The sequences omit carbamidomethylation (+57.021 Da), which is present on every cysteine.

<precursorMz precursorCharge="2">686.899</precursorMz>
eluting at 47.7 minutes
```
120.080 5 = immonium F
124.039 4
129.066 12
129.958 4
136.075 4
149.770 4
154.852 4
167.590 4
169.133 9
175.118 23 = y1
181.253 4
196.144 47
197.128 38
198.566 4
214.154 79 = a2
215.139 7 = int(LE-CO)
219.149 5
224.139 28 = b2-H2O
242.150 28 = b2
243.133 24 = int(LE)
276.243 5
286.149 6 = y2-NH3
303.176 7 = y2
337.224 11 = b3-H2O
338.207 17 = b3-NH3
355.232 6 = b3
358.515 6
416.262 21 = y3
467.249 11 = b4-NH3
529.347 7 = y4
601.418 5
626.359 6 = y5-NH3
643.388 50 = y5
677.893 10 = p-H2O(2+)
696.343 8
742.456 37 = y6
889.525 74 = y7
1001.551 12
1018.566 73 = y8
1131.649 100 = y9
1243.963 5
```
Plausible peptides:
1. QILEFVNIIQR, almost certain, 99%
Molecular formula: C63H105N17O17
Calculated monoisotopic mass: 1371.7874 Da
Matched intensity: 77%
Bonds covered: 9 of 10
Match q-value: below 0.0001

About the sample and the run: The origin of the sample is Flavobacterium johnsoniae UW101. Experimental condition: strain: UW101; extract: SDS-PAGE gel bands, trypsin digest. Protease used: trypsin. The spectra were recorded on Orbitrap Fusion Lumos.